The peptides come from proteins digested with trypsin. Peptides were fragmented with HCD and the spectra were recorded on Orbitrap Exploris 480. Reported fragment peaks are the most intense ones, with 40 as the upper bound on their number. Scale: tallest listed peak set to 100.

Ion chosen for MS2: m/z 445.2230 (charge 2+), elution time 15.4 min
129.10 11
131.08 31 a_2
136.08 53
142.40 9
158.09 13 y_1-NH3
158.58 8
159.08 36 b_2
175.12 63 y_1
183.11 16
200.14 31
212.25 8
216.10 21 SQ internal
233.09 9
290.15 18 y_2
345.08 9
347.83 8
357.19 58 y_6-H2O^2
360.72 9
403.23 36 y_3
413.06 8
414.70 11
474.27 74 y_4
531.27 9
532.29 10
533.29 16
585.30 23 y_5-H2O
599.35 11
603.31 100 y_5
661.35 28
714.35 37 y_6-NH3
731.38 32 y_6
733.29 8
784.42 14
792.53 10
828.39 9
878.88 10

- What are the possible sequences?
  ASQEALDR
P(correct): 99%

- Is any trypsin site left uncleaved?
  The peptide contains none.